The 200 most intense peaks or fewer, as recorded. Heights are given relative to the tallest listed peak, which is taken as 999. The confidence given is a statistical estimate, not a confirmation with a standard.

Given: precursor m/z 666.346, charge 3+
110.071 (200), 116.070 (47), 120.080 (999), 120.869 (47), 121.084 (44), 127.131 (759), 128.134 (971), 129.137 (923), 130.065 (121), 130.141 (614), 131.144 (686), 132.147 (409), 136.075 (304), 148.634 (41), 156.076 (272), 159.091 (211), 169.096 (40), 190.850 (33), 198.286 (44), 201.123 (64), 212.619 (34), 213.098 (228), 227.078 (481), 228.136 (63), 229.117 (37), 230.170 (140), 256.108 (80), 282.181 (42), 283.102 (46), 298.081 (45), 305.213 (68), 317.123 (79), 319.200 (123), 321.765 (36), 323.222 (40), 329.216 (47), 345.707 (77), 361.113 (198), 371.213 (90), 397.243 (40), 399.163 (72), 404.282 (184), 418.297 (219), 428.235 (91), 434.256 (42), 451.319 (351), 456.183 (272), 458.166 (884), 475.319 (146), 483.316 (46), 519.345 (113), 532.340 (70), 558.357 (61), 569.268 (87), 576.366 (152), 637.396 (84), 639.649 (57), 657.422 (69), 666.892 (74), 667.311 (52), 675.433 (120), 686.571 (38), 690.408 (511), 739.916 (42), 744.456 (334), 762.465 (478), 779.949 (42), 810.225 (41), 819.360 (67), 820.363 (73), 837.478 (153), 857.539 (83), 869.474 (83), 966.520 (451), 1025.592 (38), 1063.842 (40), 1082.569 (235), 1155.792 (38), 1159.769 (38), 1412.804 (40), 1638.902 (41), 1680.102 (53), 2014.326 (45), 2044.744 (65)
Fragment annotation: immonium H = 110.07, immonium F = 120.08, immonium F isotope = 121.08, reporter = 127.13, reporter = 128.13, reporter = 129.14, reporter = 130.14, reporter = 131.14, reporter = 132.15, immonium Y = 136.08, y1 = 156.08, y2 = 213.10, int. IGG = 228.14, intact tag = 305.21, y4 = 399.16, b1 = 418.30, y5 = 456.18, b2 = 519.35, y6 = 569.27, b4 = 690.41, y8 = 819.36, b5 = 837.48, b6 = 966.52
Match: [TMTpro]-LTNGFEVISYIGGEGH [0.90]; or [TMTpro]-LTGNFEVISYIGGEGH [0.05]
The order of two neighbouring residues is in doubt.
Modified residues: a TMTpro tag on the N-terminus; Formula: C84[13C]7H138N20[15N]2O28; Monoisotopic mass: 1996.0226 Da; Order not fixed by the main ion series: N3-G4, V7-I8, S9-Y10, G13-E14

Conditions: Digestion: trypsin. The experiment used Orbitrap Exploris 480 as its mass spectrometer. Fragment m/z values are singly charged equivalents where a charge could be assigned, and as recorded otherwise.